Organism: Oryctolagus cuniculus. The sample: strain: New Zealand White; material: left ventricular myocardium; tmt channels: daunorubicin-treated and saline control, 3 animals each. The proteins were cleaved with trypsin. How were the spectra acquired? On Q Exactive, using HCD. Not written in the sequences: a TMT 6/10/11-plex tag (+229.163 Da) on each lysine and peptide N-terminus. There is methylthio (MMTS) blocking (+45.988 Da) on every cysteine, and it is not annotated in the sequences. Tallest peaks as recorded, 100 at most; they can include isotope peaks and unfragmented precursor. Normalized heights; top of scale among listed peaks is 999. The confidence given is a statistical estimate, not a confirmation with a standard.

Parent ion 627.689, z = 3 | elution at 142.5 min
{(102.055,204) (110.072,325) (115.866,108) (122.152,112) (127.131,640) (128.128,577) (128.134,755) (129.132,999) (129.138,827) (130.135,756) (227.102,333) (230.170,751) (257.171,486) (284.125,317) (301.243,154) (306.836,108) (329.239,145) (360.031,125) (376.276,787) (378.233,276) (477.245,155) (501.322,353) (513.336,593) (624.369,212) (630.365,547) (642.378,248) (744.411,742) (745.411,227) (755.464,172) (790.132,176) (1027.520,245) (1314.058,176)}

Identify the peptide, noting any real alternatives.
VTAENPEGVIEHK (prob. 0.99)

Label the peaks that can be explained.
  376.276 y1
  513.336 y2
  257.171 y2²⁺
  642.378 y3
  755.464 y4
  378.233 y4²⁺
  329.239 b1
  501.322 b3
  630.365 b4
  744.411 b5
  1027.520 b8
  624.369 y3-H2O
  301.243 a1
  227.102 internal PE
  284.125 internal PEG
  102.055 E immonium
  110.072 H immonium
  230.170 intact tag
  127.131 reporter
  128.128 reporter
  128.134 reporter
  129.132 reporter
  129.138 reporter
  130.135 reporter
  745.411 b5 M+1

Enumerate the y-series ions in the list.
y1, y2, y3 and y4.

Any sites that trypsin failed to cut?
It has none.